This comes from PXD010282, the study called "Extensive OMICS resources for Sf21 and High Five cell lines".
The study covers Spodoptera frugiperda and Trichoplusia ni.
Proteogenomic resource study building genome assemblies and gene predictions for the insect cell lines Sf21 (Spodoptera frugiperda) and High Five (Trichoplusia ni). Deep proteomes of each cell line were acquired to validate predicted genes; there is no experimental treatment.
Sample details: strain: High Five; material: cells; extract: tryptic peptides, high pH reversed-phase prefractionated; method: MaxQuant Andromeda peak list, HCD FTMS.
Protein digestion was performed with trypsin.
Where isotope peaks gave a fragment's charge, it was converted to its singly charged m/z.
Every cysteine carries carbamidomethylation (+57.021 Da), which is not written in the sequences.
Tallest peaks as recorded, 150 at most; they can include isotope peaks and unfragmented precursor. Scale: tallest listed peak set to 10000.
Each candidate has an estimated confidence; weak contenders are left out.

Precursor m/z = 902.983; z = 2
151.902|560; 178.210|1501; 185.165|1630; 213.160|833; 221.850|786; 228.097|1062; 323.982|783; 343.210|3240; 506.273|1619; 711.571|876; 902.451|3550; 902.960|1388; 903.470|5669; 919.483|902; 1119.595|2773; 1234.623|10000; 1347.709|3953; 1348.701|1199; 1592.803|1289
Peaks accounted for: y10 at 1234.623, y11 at 1347.709, y3 at 343.210, y9 at 1119.595, a2 at 185.165, y4 at 506.273, y14 at 1592.803, y11 isotope at 1348.701, y7 at 919.483, b2 at 213.160
Candidates, best first:
1) VLSSALN[+0.9840]SLWQVYPAR, probability 0.90
Modifications: deamidation on N7
Elemental formula: C83H129N21O24
Monoisotopic mass: 1803.9519 Da
Share of listed intensity explained: 63%
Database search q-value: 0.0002
Order not fixed by the main ion series: V1-L2, S3-A5, S8-L9, W10-V12, P14-R16